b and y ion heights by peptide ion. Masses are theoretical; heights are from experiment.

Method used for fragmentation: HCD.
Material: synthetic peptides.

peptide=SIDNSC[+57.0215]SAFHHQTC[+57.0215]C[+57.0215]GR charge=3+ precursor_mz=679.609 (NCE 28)
* 201.123 (160) <b2>
* 316.150 (60) <b3>
* 459.687 (30) <y7(2+)>
* 517.225 (20) <b5>
* 528.217 (40) <y8(2+)>
* 601.751 (50) <y9(2+)>
* 637.269 (50) <y10(2+)>
* 653.249 (40) <y5>
* 680.785 (110) <y11(2+)>
* 760.801 (200) <y12(2+)>
* 781.308 (50) <y6>
* 804.317 (230) <y13(2+)>
* 861.338 (240) <y14(2+)>
* 918.852 (999) <y15(2+)>
* 1055.426 (30) <y8>

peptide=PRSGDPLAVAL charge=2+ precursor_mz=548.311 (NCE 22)
* 132.102 (40) <y1>
* 203.139 (290) <y2>
* 302.207 (80) <y3>
* 362.193 (50) <b7(2+)>
* 373.245 (20) <y4>
* 397.711 (589) <b8(2+)>
* 398.215 (180) <b4>
* 447.246 (999) <b9(2+)>
* 482.764 (709) <b10(2+)>
* 513.242 (70) <b5>
* 583.381 (30) <y6>
* 723.378 (60) <b7>
* 794.416 (340) <b8>
* 893.484 (250) <b9>
* 964.521 (40) <b10>

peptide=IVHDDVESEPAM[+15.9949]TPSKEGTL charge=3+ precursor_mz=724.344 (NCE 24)
* 132.102 (90) <y1>
* 213.160 (10) <b2>
* 233.150 (50) <y2>
* 350.219 (60) <b3>
* 366.200 (180) <y7(2+)>
* 404.695 (20) <b7(2+)>
* 416.724 (50) <y8(2+)>
* 419.214 (10) <y4>
* 448.211 (20) <b8(2+)>
* 465.246 (30) <b4>
* 490.242 (50) <y9(2+)>
* 512.733 (60) <b9(2+)>
* 547.309 (30) <y5>
* 561.259 (120) <b10(2+)>
* 574.287 (999) <y11(2+)>
* 580.273 (50) <b5>
* 596.778 (110) <b11(2+)>
* 634.341 (40) <y6>
* 638.808 (20) <y12(2+)>
* 670.295 (100) <b12(2+)>
* 679.341 (120) <b6>
* 720.819 (90) <b13(2+)>
* 731.393 (609) <y7>
* 808.384 (200) <b7>
* 832.441 (250) <y8>
* 895.416 (90) <b8>
* 941.430 (20) <b17(2+)>
* 969.941 (60) <b18(2+)>
* 979.477 (140) <y9>
* 1020.465 (70) <b19(2+)>
* 1024.458 (579) <b9>
* 1050.514 (60) <y10>
* 1147.566 (70) <y11>
* 1192.548 (100) <b11>
* 1339.583 (20) <b12>
* 1440.631 (20) <b13>

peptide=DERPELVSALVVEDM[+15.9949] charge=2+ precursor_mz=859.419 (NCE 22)
* 166.053 (509) <y1>
* 281.080 (829) <y2>
* 401.178 (120) <b3>
* 410.123 (609) <y3>
* 499.251 (100) <b9(2+)>
* 509.191 (999) <y4>
* 555.793 (340) <b10(2+)>
* 605.327 (320) <b11(2+)>
* 608.260 (320) <y5>
* 654.862 (230) <b12(2+)>
* 719.383 (120) <b13(2+)>
* 721.344 (160) <y6>
* 740.357 (80) <b6>
* 776.896 (370) <b14(2+)>
* 839.426 (310) <b7>
* 879.413 (120) <y8>
* 926.458 (70) <b8>
* 997.495 (210) <b9>
* 1110.579 (410) <b10>
* 1209.647 (999) <b11>
* 1308.716 (589) <b12>
* 1437.758 (230) <b13>
* 1552.785 (130) <b14>

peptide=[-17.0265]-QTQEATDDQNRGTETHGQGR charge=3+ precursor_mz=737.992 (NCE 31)
* 213.087 (50) <b2>
* 277.643 (50) <y5(2+)>
* 328.167 (40) <y6(2+)>
* 341.146 (230) <b3>
* 417.220 (80) <y4>
* 470.188 (310) <b4>
* 541.225 (70) <b5>
* 549.774 (30) <y10(2+)>
* 554.279 (60) <y5>
* 606.795 (50) <y11(2+)>
* 642.273 (30) <b6>
* 670.824 (220) <y12(2+)>
* 728.338 (300) <y13(2+)>
* 784.370 (30) <y7>
* 785.851 (460) <y14(2+)>
* 836.375 (999) <y15(2+)>
* 871.894 (859) <y16(2+)>
* 885.417 (20) <y8>
* 936.415 (410) <y17(2+)>
* 942.439 (30) <y9>
* 1000.444 (20) <y18(2+)>

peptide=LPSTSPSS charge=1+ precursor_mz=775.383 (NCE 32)
* 193.082 (60) <y2>
* 211.144 (240) <b2>
* 290.135 (999) <y3>
* 298.176 (150) <b3>
* 377.167 (320) <y4>
* 399.224 (130) <b4>
* 478.214 (40) <y5>
* 486.256 (579) <b5>
* 662.299 (529) <y7>
* 670.341 (90) <b7>

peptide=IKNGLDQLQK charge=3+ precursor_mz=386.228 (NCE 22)
* 147.113 (130) <y1>
* 194.631 (10) <y3(2+)>
* 242.186 (50) <b2>
* 258.661 (30) <y4(2+)>
* 263.671 (60) <b5(2+)>
* 275.171 (90) <y2>
* 316.174 (60) <y5(2+)>
* 321.184 (150) <b6(2+)>
* 388.255 (250) <y3>
* 413.251 (50) <b4>
* 441.756 (20) <b8(2+)>
* 458.248 (50) <y8(2+)>
* 505.785 (30) <b9(2+)>
* 516.314 (190) <y4>
* 522.296 (999) <y9(2+)>
* 631.341 (430) <y5>
* 641.362 (70) <b6>
* 744.425 (10) <y6>
* 769.420 (70) <b7>
* 801.446 (30) <y7>
* 882.504 (10) <b8>
* 915.489 (40) <y8>

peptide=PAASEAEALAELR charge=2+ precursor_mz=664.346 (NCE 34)
* 169.097 (999) <b2>
* 175.119 (220) <y1>
* 240.134 (549) <b3>
* 288.203 (230) <y2>
* 327.166 (160) <b4>
* 417.246 (80) <y3>
* 456.209 (110) <b5>
* 488.283 (190) <y4>
* 527.246 (60) <b6>
* 601.367 (190) <y5>
* 656.289 (40) <b7>
* 672.404 (380) <y6>
* 727.326 (40) <b8>
* 801.446 (350) <y7>
* 840.410 (20) <b9>
* 872.484 (589) <y8>
* 1001.526 (260) <y9>
* 1088.558 (519) <y10>
* 1159.595 (629) <y11>
* 1230.632 (380) <y12>